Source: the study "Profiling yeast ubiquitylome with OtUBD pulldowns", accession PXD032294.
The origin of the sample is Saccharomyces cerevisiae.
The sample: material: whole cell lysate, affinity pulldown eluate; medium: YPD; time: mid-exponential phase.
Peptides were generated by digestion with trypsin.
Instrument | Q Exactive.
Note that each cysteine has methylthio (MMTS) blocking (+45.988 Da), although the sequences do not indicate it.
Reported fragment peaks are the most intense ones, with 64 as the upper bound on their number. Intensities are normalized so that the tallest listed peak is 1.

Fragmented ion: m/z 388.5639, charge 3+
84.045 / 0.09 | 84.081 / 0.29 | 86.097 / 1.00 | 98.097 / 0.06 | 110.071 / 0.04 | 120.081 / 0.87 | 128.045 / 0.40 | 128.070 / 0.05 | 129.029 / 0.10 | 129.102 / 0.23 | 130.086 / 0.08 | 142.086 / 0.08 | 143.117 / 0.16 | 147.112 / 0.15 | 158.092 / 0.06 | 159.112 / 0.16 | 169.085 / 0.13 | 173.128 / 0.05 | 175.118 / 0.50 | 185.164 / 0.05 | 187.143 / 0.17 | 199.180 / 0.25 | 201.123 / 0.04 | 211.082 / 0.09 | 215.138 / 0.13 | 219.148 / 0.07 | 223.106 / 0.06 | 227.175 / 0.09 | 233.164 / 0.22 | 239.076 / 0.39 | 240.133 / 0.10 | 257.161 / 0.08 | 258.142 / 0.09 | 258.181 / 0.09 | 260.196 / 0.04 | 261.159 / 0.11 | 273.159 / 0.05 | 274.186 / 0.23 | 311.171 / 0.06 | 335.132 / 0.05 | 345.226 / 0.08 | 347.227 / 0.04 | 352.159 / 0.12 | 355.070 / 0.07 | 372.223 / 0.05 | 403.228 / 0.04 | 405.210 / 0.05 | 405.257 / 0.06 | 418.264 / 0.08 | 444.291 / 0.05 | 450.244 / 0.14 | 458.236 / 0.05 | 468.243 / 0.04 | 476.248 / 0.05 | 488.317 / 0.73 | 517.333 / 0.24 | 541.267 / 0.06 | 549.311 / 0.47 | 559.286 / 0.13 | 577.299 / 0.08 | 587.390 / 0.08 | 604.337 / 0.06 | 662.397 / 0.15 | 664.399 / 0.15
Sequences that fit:
- EKATFVTLVR [very high, 98%]
Molecular formula: C53H90N14O15
Error: -1.0 ppm
Intensity explained: 44%
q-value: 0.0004
From protein: Alpha-1,2 mannosyltransferase KTR1 (KTR1, P27810)
Protein positions: 71-80
Stretches of unproven order: E1-K2, A3-F5, T7-L8
Ion assignments: y1 (175.118) | y2 (274.186) | y4 (488.317) | y5 (587.390) | b2 (258.142) | b5 (577.299) | y1-NH3 (158.092) | y2-NH3 (257.161) | b2-H2O (240.133) | b3-H2O (311.171) | b5-H2O (559.286) | immonium E-H2O (84.045) | immonium K-NH3 (84.081) | immonium L/I (86.097) | immonium F (120.081)